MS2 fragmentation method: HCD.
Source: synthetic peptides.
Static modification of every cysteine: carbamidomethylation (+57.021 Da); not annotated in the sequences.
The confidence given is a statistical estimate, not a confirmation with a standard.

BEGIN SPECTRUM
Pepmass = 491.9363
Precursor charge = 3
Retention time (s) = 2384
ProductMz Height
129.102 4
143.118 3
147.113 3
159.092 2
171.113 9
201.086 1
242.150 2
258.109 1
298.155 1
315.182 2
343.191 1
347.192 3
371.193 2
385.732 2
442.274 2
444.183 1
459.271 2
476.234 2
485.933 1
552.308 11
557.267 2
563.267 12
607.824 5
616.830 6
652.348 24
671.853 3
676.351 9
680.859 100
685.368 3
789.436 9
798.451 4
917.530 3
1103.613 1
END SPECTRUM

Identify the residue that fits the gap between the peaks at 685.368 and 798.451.
A gap of 113.083 fits leucine or isoleucine (L/I), residue mass 113.084.

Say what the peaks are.
y1-H2O (129.102), a2 (143.118), y1 (147.113), Imm-W (159.092), b2 (171.113), internal-AE (201.086), b3 (242.150), internal-GAE (258.109), internal-WK (315.182), y3 (347.192), b4 (371.193), y8++ (459.271), y4 (476.234), p-H2O+++ (485.933), y9++ (552.308), b5 (557.267), y5 (563.267), y10-H2O++ (607.824), y10++ (616.830), y11++ (652.348), y12-H2O++ (671.853), y6 (676.351), y12++ (680.859), b6 (685.368), y7 (789.436), b7 (798.451), y8 (917.530), y9 (1103.613)

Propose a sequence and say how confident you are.
LGAEWKLLSEAEK (0.99)

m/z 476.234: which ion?
For m/z 476.234, the assignment is y4: the last 4 residues (EAEK), charge 1+.

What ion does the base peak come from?
What appears at m/z 680.859 is y12++, namely the last 12 residues (GAEWKLLSEAEK), charge 2+.